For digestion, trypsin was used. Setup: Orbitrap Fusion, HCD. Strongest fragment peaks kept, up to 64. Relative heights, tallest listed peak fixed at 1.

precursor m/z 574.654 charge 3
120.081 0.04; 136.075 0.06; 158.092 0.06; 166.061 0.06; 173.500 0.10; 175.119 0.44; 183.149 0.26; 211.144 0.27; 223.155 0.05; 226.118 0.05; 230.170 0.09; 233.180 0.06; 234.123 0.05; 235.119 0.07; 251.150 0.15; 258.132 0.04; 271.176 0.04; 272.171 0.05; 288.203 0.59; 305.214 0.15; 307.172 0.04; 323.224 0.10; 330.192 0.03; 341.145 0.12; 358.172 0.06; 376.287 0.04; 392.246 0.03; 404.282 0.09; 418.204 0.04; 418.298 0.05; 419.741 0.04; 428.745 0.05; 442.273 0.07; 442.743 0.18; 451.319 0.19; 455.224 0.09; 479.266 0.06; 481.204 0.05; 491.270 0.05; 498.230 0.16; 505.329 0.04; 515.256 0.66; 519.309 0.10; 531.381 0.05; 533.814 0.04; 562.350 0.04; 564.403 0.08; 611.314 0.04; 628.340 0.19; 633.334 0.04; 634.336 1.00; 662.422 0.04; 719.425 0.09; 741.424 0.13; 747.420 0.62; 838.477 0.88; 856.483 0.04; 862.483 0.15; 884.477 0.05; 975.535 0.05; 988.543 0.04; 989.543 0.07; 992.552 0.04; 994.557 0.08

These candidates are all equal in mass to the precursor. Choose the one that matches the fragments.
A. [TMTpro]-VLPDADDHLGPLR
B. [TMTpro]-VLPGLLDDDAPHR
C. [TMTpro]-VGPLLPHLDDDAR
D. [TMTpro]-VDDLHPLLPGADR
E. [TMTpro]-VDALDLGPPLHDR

D. The number of matched b and y ions is 4 for A, 2 for B, 2 for C, 16 for D and 3 for E.

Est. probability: 99%
What each peak is: 175.119 -> y1 | 418.204 -> y4 | 515.256 -> y5 | 258.132 -> y5 2+ | 628.340 -> y6 | 741.424 -> y7 | 838.477 -> y8 | 419.741 -> y8 2+ | 975.535 -> y9 | 404.282 -> b1 | 519.309 -> b2 | 634.336 -> b3 | 747.420 -> b4 | 884.477 -> b5 | 442.743 -> b5 2+ | 491.270 -> b6 2+ | 158.092 -> y1-NH3 | 498.230 -> y5-NH3 | 611.314 -> y6-NH3 | 479.266 -> y9-H2O 2+ | 376.287 -> a1 | 719.425 -> a4 | 856.483 -> a5 | 183.149 -> int PL-CO | 211.144 -> int PL | 223.155 -> int LH-CO | 226.118 -> int PGA | 235.119 -> int HP | 251.150 -> int LH | 341.145 -> int PGAD | 481.204 -> int DDLH | 305.214 -> tag ion